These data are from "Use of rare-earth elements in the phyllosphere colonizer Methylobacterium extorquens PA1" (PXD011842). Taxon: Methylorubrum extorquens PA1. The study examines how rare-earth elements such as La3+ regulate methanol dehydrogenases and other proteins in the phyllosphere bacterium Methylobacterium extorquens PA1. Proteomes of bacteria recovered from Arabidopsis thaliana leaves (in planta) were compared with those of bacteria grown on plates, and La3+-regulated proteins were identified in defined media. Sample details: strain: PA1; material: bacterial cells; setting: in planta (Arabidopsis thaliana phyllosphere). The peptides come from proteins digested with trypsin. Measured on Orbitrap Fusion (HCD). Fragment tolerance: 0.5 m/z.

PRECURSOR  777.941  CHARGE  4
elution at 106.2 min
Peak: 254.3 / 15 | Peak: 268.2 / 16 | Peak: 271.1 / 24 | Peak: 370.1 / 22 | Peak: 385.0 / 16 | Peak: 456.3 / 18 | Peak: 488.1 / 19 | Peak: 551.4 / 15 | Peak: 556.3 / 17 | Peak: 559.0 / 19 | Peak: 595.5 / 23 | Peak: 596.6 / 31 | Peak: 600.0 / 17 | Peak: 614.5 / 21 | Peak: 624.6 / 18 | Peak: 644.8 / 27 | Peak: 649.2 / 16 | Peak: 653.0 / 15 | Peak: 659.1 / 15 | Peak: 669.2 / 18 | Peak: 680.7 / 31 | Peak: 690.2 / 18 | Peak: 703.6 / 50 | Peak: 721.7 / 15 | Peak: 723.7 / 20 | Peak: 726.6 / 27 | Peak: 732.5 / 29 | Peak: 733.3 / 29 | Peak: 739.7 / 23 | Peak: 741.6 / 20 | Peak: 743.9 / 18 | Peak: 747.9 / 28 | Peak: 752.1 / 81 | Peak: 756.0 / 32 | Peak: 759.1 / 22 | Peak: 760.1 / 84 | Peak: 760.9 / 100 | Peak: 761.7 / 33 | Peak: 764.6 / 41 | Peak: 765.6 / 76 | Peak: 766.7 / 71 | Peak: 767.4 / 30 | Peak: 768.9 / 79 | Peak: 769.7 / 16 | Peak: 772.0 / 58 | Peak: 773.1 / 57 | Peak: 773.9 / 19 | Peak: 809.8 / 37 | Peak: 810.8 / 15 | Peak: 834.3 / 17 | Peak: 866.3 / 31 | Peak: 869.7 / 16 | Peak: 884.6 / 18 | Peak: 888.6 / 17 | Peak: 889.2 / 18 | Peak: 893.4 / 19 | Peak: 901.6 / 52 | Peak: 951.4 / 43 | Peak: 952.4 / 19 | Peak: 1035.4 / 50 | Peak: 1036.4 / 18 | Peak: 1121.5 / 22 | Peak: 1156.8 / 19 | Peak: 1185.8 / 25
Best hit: AAQVVGTLGAGDPAVALVLAM[+15.9949]TLLQHGLIHR, highly likely, 90%
Explained intensity: 28%
Residues the ladder does not order: A1-Q3, V5-G9, G11-D12, P13-A14, A20-Q25, G27-R31
Fragment assignments: b3 271.1, b4 370.1, y5 595.5, b16++ 690.2, y12++ 703.6, y6 732.5, y21+++ 747.9, y13++ 760.1, y14++ 809.8, y15++ 866.3, y16++ 901.6, y17++ 951.4, y19++ 1035.4, y21++ 1121.5, y22++ 1156.8